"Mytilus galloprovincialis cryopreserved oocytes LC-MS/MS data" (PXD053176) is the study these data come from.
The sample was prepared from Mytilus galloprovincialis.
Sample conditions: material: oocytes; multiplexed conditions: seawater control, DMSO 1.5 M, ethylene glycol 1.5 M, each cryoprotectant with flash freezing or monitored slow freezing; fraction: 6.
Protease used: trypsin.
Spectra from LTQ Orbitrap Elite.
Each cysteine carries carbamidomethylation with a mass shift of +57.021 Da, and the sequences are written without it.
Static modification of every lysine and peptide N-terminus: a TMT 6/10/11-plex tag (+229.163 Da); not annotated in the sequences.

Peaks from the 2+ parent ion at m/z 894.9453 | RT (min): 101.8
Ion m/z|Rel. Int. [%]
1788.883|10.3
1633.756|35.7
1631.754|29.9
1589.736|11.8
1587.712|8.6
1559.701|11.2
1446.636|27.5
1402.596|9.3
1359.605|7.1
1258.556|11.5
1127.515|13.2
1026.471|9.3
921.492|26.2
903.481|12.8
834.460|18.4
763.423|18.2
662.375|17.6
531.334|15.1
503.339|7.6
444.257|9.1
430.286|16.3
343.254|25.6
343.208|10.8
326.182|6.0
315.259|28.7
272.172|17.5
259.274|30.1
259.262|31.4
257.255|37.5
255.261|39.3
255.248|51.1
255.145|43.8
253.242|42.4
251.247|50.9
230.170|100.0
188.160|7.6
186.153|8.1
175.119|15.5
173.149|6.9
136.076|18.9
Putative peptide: LSTMTASYTCTAPR [99%]
Mods: only the fixed ones | Elemental formula: C72[13C]4H126N19[15N]O25S2 | Monoisotopic mass: 1787.8749 Da | Mass error: +0.6 ppm | Protein: Lysosome-associated membrane glycoprotein 5 (MGAL_10B004099, A0A8B6HCL9) | Position in protein: 128-141 | Species: Mytilus galloprovincialis | Measured neutral mass: 1787.876 Da
Fragment annotation: 136.076 imm Y | 175.119 y1+ | 230.170 intact tag | 255.145 y2-NH3+ | 272.172 y2+ | 315.259 a1+ | 326.182 y3-NH3+ | 343.208 y3+ | 343.254 b1+ | 430.286 b2+ | 444.257 y4+ | 503.339 a3+ | 531.334 b3+ | 662.375 b4+ | 763.423 b5+ | 834.460 b6+ | 903.481 b7-H2O+ | 921.492 b7+ | 1026.471 y9+ | 1127.515 y10+ | 1258.556 y11+ | 1359.605 y12+ | 1446.636 y13+ | 1788.883 prec+